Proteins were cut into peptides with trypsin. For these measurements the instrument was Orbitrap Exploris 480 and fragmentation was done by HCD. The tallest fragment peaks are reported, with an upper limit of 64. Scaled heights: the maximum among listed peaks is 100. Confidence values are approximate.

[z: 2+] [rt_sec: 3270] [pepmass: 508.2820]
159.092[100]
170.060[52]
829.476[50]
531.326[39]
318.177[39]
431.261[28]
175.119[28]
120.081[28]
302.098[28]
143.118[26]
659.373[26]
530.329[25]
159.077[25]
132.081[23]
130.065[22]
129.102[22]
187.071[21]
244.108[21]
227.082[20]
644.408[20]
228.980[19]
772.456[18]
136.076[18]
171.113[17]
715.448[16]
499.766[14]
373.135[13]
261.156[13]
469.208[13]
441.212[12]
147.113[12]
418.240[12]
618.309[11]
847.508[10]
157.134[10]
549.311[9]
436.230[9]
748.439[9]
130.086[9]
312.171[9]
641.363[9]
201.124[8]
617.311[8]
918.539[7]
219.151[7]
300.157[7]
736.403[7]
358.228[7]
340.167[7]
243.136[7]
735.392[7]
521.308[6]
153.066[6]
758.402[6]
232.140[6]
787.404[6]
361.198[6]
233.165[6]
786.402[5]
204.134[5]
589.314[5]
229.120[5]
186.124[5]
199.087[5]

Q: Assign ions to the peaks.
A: 129.102: y_1-H2O, 130.086: y_1-NH3, 147.113: y_1, 159.092: imm. W, 186.124: y_2-H2O, 204.134: y_2, 244.108: b_2, 261.156: y_3, 300.157: int GLE, 318.177: y_4, 431.261: y_5, 499.766: prec-NH3++, 530.329: y_6, 641.363: y_7-H2O, 659.373: y_7, 772.456: y_8, 829.476: y_9

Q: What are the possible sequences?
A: WGLEVLGGGK (99%)

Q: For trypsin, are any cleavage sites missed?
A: Count: 0.

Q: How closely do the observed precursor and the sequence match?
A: Compared with the calculated m/z (508.2822), the error amounts to -0.4 ppm.